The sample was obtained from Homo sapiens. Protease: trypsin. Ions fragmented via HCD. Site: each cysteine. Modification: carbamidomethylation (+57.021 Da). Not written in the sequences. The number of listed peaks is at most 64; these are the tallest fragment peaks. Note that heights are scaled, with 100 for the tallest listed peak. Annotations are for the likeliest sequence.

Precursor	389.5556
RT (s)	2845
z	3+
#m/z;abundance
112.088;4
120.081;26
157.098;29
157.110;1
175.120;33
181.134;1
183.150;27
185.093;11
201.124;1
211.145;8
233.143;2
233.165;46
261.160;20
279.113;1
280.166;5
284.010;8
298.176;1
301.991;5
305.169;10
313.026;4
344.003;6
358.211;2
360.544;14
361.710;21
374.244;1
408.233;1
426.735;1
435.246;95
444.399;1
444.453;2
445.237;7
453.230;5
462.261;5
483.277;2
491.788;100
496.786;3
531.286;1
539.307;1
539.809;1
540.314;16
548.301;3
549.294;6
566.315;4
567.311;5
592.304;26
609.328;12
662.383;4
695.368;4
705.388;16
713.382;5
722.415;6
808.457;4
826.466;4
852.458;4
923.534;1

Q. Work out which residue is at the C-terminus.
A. Arginine, i.e. R.

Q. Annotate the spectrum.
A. 175.120 is y1, 462.261 is y3, 609.328 is y4, 305.169 is y4^2+, 722.415 is y5, 361.710 is y5^2+, 435.246 is y6^2+, 491.788 is y7^2+, 540.314 is y8^2+, 360.544 is y8^3+, 185.093 is b2, 298.176 is b3, 157.110 is y1-H2O, 592.304 is y4-NH3, 852.458 is y6-NH3, 426.735 is y6-NH3^2+, 483.277 is y7-NH3^2+, 280.166 is b3-H2O, 157.098 is a2, 183.150 is PL-CO internal, 211.145 is PL internal, 233.165 is LF-CO internal, 261.160 is LF internal, 358.211 is PLF internal, 374.244 is LFI internal, 548.301 is IFMR internal, 112.088 is imm R-NH3, 120.081 is imm F

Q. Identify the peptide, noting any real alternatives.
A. SPLFIFMRR
Conf.: confident, 99%